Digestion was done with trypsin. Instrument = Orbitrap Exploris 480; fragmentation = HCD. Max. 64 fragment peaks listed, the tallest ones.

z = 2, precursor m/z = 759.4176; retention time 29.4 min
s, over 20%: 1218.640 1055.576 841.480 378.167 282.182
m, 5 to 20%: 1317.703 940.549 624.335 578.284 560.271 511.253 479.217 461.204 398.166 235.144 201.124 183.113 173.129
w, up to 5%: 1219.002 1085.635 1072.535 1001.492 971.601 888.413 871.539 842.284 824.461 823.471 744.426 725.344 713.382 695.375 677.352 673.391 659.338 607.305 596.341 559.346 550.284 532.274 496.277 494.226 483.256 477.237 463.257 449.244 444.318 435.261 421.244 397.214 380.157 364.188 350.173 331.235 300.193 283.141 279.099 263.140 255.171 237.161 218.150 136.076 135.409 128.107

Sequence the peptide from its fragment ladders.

Converting the precursor at m/z 759.4176 (2+) to neutral mass gives 1516.821 Da.

y ladder, starting at 19.018 for water plus a proton, read from the C-terminus:
y2 218.150: +199.132 = possibly A + K (order not shown)
y3 331.235: +113.085 = L/I
y4 444.318: +113.083 = L/I
y5 559.346: +115.028 = D
y6 673.391: +114.045 = N
y7 744.426: +71.035 = A
y8 841.480: +97.054 = P
y9 940.549: +99.069 = V
y10 1055.576: +115.027 = D
y11 1218.640: +163.064 = Y
y12 1317.703: +99.063 = V
Taking the last y ion from MH+ leaves 200.12 = possibly L/I + S, or T + V (order not shown)

b ladder as read from the N-terminus, with a proton (1.007) as the base:
b2 201.124: +200.117 = possibly L/I + S, or T + V (order not shown)
b3 300.193: +99.069 = V
b4 463.257: +163.064 = Y
b5 578.284: +115.027 = D
b6 677.352: +99.068 = V

These steps get as far as [gap 200.117]VYDVPANDLL[gap 199.132], leaving the gaps open. Mass does not tell L from I, so L stands for either.

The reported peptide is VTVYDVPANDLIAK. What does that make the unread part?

200.117 Da is VT, whose residues add up to 200.116.
199.132 Da is AK, whose residues add up to 199.132.
Peptide mass: 1516.814 Da (calculated).

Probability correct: 0.99
Explained peaks:
136.076: imm(Y)
173.129: a2+
183.113: b2-H2O+
201.124: b2+
218.150: y2+
235.144: int(VY-CO)
263.140: int(VY)
279.099: int(YD)
282.182: b3-H2O+
283.141: int(PAN)
300.193: b3+
331.235: y3+
364.188: int(TVY)
378.167: int(VYD)
398.166: int(PAND)
421.244: y8++
435.261: a4+
444.318: y4+
463.257: b4+
477.237: int(VYDV)
479.217: int(TVYD)
511.253: int(PANDL)
559.346: y5+
560.271: b5-H2O+
578.284: b5+
624.335: int(PANDLI)
659.338: b6-H2O+
673.391: y6+
677.352: b6+
744.426: y7+
823.471: y8-H2O+
824.461: y8-NH3+
841.480: y8+
940.549: y9+
1055.576: y10+
1218.640: y11+
1317.703: y12+